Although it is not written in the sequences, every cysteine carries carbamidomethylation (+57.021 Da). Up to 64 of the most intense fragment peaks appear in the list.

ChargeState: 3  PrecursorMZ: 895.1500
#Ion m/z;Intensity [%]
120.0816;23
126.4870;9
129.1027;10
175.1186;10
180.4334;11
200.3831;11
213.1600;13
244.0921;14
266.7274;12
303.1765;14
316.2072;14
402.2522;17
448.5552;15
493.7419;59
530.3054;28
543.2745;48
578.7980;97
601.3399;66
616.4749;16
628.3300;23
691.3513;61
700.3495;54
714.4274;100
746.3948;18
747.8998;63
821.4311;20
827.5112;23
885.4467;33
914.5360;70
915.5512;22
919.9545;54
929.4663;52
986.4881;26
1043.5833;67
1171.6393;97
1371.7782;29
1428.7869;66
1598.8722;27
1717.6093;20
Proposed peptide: [+43.0058]-AEVQHQLHVAVGSLQESILAQVQR
Est. probability: 99%
Elemental formula: C115H191N37O37
Calculated mass: 2682.4202 Da
Mass error: +3.0 ppm
Matched intensity: 81%
Protein match: Enhancer of mRNA-decapping protein 4 (EDC4, Q6P2E9)
Location: 1198-1221
Observed mass: 2682.428 Da
Order not fixed by the main ion series: A1-E2, V3-H8
Ions assigned:
  175.12 y_1
  303.18 y_2
  402.25 y_3
  530.31 y_4
  601.34 y_5
  714.43 y_6
  827.51 y_7
  914.54 y_8
  1043.58 y_9
  1171.64 y_10
  1371.78 y_12
  1428.79 y_13
  1598.87 y_15
  244.09 b_2
  986.49 b_8
  493.74 b_8++
  543.27 b_9++
  578.80 b_10++
  628.33 b_11++
  700.35 b_13++
  885.45 b_16++
  691.35 b_13-H2O++
  747.90 b_14-H2O++
  919.95 b_17-H2O++

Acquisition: Organism of origin: Homo sapiens. Conditions of this sample: run type: fraction series; strain: HEK293; material: cells; dose: 250 µg peptide; fraction: 03. Proteolytic enzyme: trypsin. The fragments were produced by HCD.